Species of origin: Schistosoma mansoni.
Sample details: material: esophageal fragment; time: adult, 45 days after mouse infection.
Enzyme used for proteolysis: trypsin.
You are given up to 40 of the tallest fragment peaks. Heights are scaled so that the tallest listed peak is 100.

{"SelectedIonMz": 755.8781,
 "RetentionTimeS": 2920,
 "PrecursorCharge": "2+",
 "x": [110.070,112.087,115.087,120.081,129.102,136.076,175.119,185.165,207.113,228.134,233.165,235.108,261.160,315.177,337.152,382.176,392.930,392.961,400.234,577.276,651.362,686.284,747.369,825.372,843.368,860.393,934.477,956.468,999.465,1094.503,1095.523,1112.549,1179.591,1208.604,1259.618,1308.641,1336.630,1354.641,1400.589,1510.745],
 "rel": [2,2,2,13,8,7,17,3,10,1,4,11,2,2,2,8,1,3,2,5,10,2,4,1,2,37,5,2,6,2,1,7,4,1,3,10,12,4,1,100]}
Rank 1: SFFLRPGEC(+57.02)LER (confidence 0.99)
Modified residues: carbamidomethylation on C9
Chemical formula: C67H103N19O19S
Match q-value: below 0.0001
Residues whose order the peaks leave open: S1-F2, L4-R5, P6-E8, L10-E11
Assigned peaks:
112.087,imm. R-NH3
120.081,imm. F
175.119,y1
207.113,a2
233.165,internal FL-CO
235.108,b2
261.160,internal FL
382.176,b3
577.276,y4
651.362,b5
686.284,internal PGEC(+57.02)LE
747.369,prec-NH3 2+
843.368,y7-NH3
860.393,y7
934.477,b8
999.465,y8-NH3
1094.503,b9
1112.549,y9-NH3
1259.618,y10-NH3
1308.641,a11
1336.630,b11
1510.745,prec